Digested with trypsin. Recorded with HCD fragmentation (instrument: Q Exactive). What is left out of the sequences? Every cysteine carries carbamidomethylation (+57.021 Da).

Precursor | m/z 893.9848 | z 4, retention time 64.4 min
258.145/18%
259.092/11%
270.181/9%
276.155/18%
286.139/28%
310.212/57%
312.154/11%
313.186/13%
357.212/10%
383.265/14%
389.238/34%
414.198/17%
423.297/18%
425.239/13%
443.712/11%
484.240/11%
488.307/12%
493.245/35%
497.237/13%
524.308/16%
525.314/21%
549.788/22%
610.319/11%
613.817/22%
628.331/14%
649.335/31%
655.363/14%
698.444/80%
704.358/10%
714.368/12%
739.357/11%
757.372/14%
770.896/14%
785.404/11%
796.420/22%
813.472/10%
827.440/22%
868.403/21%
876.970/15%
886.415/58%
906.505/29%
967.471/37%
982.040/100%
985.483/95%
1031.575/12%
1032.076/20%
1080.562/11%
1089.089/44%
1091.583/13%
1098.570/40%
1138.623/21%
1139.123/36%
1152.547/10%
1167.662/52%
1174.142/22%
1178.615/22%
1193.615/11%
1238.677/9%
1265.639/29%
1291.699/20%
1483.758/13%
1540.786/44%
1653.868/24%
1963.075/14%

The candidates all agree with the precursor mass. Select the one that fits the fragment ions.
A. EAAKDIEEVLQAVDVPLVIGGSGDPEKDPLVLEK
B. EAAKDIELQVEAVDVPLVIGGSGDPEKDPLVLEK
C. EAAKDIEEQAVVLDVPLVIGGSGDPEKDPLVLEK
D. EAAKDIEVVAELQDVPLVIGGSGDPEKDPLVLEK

A

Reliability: 0.99
Fragment ions:
258.145: y2-H2O+
259.092: int(EE)
270.181: int(VIG)
276.155: y2+
286.139: int(AVD)
310.212: int(VPL)
312.154: int(DVP)
313.186: int(LQA)
357.212: int(KDI)
383.265: int(LVIG)
389.238: y3+
414.198: int(QAVD)
423.297: int(PLVI)
425.239: int(DVPL)
443.712: b8++
484.240: b9-H2O++
488.307: y4+
493.245: b9++
497.237: b5-H2O+
549.788: b10++
610.319: b6-H2O+
613.817: b11++
628.331: b6+
649.335: b12++
698.444: y6+
739.357: b7-H2O+
757.372: b7+
770.896: y15++
813.472: y7+
827.440: y16++
868.403: b8-H2O+
876.970: y17++
886.415: b8+
967.471: b9-H2O+
982.040: y19++
985.483: b9+
1031.575: y20++
1032.076: y20++ isotope
1080.562: b10-H2O+
1089.089: y21++
1098.570: b10+
1138.623: y22++
1139.123: y22++ isotope
1167.662: y10+
1174.142: y23++
1483.758: y14+
1540.786: y15+
1653.868: y16+
1963.075: y19+